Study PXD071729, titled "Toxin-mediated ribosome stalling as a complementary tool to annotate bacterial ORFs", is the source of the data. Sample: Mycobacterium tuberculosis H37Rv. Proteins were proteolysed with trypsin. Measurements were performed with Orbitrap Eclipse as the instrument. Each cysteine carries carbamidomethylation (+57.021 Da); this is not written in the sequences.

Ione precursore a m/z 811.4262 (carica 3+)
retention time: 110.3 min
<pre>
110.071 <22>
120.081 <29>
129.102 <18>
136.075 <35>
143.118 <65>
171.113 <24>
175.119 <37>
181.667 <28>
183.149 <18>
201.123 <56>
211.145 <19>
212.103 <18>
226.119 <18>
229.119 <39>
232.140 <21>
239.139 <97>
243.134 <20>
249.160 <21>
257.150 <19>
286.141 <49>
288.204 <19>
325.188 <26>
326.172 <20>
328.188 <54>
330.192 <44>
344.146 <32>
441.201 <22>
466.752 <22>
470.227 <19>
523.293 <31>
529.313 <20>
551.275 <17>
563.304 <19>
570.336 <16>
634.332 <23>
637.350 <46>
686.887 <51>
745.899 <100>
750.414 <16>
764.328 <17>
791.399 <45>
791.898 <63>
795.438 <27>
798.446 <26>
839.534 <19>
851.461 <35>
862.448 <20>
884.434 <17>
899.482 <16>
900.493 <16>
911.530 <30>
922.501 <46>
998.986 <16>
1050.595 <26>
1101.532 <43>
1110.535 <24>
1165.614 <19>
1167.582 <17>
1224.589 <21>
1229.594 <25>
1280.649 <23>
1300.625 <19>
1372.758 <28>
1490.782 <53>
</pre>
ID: GIDLDLESVPLDDKATYELLGR
Assignment confidence: very strong, 99%
Other candidates: none
Modified residues: none
Molecular formula: C107H174N26O38
Calculated monoisotopic mass: 2431.2482 Da
Precursor error: +3.5 ppm
Precursor neutral mass: 2431.257 Da
Ions assigned: 136.075 imm Y, 143.118 a2, 171.113 b2, 175.119 y1, 232.140 y2, 286.141 b3, 326.172 internal PLD, 344.146 internal DLD, 441.201 internal PLDD, 745.899 y13²⁺, 750.414 y6, 791.399 b15²⁺, 791.898 b15²⁺ M+1, 795.438 y14²⁺, 851.461 y7, 922.501 y8, 1050.595 y9, 1165.614 y10, 1280.649 y11, 1490.782 y13